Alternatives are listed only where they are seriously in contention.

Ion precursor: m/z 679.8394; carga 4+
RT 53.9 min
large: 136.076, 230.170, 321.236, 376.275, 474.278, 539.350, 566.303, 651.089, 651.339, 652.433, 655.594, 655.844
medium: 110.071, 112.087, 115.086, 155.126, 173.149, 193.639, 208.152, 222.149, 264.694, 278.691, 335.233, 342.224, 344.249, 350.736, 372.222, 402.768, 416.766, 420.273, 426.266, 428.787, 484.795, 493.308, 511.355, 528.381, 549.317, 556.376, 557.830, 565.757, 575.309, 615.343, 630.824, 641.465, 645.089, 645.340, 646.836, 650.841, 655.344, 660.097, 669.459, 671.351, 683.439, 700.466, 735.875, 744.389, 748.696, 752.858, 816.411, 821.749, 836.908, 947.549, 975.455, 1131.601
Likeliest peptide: (+229.16)-RGLLYDS(+79.97)DEEDEERPARK(+229.16) [0.99]
Modifications: a TMT 6/10/11-plex tag on the N-terminus, phosphorylation on S7 and a TMT 6/10/11-plex tag on K18 | Molecular formula: C106[13C]8H185N30[15N]2O42P | Calculated mass: 2715.3271 Da | Precursor mass error: +0.5 ppm | Explained intensity: 72% | Bonds covered: 13 of 17 | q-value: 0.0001 | Protein match: DNA replication licensing factor MCM2 (MCM2, P49736) | Protein's organism: Homo sapiens | Measured neutral mass: 2715.328 Da
Labelled peaks: [(112.087, "Imm-R-NH3"), (136.076, "Imm-Y"), (193.639, "b1²⁺"), (222.149, "b2²⁺"), (230.170, "cleaved tag"), (278.691, "b3²⁺"), (335.233, "b4²⁺"), (342.224, "y4-NH3²⁺"), (350.736, "y4²⁺"), (372.222, "y7³⁺"), (376.275, "y1"), (416.766, "b5²⁺"), (420.273, "y5-NH3²⁺"), (426.266, "b2-NH3"), (428.787, "y5²⁺"), (474.278, "b6²⁺"), (484.795, "y6-NH3²⁺"), (493.308, "y6²⁺"), (528.381, "a3"), (539.350, "b3-NH3"), (549.317, "y7-NH3²⁺"), (556.376, "b3"), (557.830, "y7²⁺"), (566.303, "b8-H3PO4²⁺"), (615.343, "y8²⁺"), (630.824, "b9-H3PO4²⁺"), (641.465, "a4"), (652.433, "b4-NH3"), (655.344, "precursor-H3PO4⁴⁺"), (655.594, "precursor-H3PO4⁴⁺ 13C"), (655.844, "precursor-H3PO4⁴⁺ 13C2"), (669.459, "b4"), (671.351, "y9-NH3²⁺"), (683.439, "y4-NH3"), (700.466, "y4"), (735.875, "y10-NH3²⁺"), (744.389, "y10²⁺"), (752.858, "b11-H3PO4²⁺"), (947.549, "b6"), (975.455, "y14-H3PO4²⁺"), (1131.601, "b8-H3PO4")]

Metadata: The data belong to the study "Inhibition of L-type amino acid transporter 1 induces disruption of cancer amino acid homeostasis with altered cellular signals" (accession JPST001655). The sample originates from Homo sapiens. Phosphoproteomics of three human biliary tract cancer cell lines treated briefly with the LAT1 inhibitor JPH203 versus untreated controls. Cells were treated for 15 or 30 minutes to find immediate phosphorylation signaling changes. Conditions of this sample: material: biliary tract cancer cells; strain: KKU-100; time: 15 min; extract: Fe(III)-IMAC phosphopeptide enrichment. Enzymatic digestion was performed using trypsin. Acquisition instrument: Q Exactive.